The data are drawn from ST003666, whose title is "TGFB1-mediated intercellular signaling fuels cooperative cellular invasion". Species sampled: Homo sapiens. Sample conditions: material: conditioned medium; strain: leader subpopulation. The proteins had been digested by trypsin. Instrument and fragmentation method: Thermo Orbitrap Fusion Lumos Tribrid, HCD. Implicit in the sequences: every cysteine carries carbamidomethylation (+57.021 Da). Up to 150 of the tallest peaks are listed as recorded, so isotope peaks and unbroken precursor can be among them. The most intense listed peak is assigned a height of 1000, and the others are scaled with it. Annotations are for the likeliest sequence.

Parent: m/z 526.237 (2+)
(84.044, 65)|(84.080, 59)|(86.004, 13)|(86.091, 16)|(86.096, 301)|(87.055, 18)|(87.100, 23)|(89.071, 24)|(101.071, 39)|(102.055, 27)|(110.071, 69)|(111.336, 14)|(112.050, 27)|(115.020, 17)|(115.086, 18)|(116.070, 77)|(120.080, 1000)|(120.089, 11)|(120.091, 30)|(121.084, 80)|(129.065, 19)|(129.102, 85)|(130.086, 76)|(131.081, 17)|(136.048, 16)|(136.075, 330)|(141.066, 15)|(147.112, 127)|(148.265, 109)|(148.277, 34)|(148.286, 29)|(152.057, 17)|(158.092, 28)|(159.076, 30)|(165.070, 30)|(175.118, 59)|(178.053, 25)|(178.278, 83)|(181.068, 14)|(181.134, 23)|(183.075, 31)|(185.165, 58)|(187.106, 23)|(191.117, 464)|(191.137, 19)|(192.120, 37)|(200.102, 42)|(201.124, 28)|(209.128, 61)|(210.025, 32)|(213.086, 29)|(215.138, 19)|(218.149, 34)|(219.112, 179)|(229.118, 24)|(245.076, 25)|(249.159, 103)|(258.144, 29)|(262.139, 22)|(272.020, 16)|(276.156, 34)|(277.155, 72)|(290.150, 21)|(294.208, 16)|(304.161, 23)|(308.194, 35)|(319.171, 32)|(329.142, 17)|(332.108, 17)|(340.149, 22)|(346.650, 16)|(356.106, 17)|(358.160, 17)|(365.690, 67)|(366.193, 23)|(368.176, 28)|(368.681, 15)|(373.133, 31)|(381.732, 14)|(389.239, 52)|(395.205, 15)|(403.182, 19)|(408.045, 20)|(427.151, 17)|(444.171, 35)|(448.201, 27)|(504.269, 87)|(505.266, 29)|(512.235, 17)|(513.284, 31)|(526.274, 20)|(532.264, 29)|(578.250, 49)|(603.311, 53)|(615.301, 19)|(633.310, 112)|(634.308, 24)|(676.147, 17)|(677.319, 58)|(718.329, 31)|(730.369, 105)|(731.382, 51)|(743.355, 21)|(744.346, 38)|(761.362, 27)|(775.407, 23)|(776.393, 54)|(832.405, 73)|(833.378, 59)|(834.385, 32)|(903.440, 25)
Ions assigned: 175.118 = y1, 304.161 = y2, 532.264 = y4, 603.311 = y5, 718.329 = y6, 833.378 = y7, 219.112 = b2, 158.092 = y1-NH3, 191.117 = a2, 340.149 = int(VEE-H2O), 358.160 = int(VEE), 84.044 = imm. E-H2O, 102.055 = imm. E, 120.080 = imm. F, 121.084 = imm. F iso1, 192.120 = a2 iso1, 834.385 = y7 iso1
Top hit: AFDDAVEER
Confidence: moderate
Could also be: none found